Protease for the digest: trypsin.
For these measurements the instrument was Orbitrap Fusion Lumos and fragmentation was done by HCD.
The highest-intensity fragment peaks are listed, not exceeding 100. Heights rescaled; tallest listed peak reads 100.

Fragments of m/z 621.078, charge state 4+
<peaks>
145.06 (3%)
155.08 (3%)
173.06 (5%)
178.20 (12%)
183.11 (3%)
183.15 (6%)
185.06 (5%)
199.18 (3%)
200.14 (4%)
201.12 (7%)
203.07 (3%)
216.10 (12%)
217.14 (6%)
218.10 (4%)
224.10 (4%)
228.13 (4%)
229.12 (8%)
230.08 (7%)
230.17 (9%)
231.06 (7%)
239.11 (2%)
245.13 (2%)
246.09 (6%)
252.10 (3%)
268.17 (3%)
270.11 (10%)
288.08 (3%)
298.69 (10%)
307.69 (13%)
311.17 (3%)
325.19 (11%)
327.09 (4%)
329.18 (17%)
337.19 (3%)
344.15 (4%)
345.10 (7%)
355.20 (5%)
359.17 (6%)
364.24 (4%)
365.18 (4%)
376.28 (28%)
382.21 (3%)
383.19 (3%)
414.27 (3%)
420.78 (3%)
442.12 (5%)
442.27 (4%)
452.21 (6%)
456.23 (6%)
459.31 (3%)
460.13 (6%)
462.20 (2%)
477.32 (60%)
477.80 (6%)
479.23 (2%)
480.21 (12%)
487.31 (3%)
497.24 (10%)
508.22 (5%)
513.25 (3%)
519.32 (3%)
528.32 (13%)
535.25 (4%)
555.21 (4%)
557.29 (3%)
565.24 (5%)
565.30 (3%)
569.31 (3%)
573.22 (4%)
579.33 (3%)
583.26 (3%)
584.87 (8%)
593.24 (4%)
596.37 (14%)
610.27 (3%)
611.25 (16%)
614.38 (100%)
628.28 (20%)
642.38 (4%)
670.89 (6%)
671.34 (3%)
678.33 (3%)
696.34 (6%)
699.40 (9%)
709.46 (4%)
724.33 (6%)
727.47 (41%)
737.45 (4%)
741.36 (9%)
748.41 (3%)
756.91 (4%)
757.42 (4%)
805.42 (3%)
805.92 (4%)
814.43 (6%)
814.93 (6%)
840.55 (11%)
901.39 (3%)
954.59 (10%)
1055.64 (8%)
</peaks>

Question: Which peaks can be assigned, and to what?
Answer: 376.28: y1+ | 477.32: y2+ | 614.38: y3+ | 307.69: y3++ | 727.47: y4+ | 364.24: y4++ | 840.55: y5+ | 420.78: y5++ | 954.59: y6+ | 477.80: y6++ | 1055.64: y7+ | 528.32: y7++ | 584.87: y8++ | 642.38: y9++ | 670.89: y10++ | 699.40: y11++ | 756.91: y12++ | 814.43: y13++ | 173.06: b2+ | 270.11: b3+ | 383.19: b4+ | 497.24: b5+ | 628.28: b6+ | 741.36: b7+ | 459.31: y2-H2O+ | 596.37: y3-H2O+ | 298.69: y3-H2O++ | 709.46: y4-H2O+ | 519.32: y7-H2O++ | 748.41: y12-NH3++ | 805.42: y13-H2O++ | 805.92: y13-NH3++ | 252.10: b3-H2O+ | 365.18: b4-H2O+ | 479.23: b5-H2O+ | 480.21: b5-NH3+ | 610.27: b6-H2O+ | 611.25: b6-NH3+ | 724.33: b7-NH3+ | 145.06: a2+ | 355.20: a4+ | 155.08: internal GP | 200.14: internal LN-CO | 201.12: internal LD-CO | 203.07: internal DD-CO | 216.10: internal TN | 217.14: internal MI-CO | 218.10: internal NM-CO | 228.13: internal LN | 229.12: internal LD | 230.08: internal DGG | 231.06: internal DD | 239.11: internal HT | 245.13: internal MI | 246.09: internal NM | 268.17: internal GPL | 288.08: internal DDG | 311.17: internal LTN-H2O | 325.19: internal PLN | 329.18: internal LTN | 344.15: internal LDD | 345.10: internal DDGG | 359.17: internal LNM | 382.21: internal GPLN | 442.27: internal LTNL | 456.23: internal PLNM | 569.31: internal PLNMI | 230.17: cleaved tag | 757.42: y12++ iso1 | 814.93: y13++ iso1

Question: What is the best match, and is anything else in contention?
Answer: DGPLNMILDDGGDLTNLIHTK[+229.1629]
Confidence: 99%

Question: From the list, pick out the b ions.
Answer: b2, b3, b4, b5, b6 and b7.

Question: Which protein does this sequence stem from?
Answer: Adenosylhomocysteinase (Ahcy, P50247), residues 122 to 142 (other genes whose proteins hold it: 3).

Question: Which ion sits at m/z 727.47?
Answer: The ion at m/z 727.47 is y4+, corresponding to the last 4 residues (IHTK), charge 1+.

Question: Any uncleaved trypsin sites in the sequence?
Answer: None.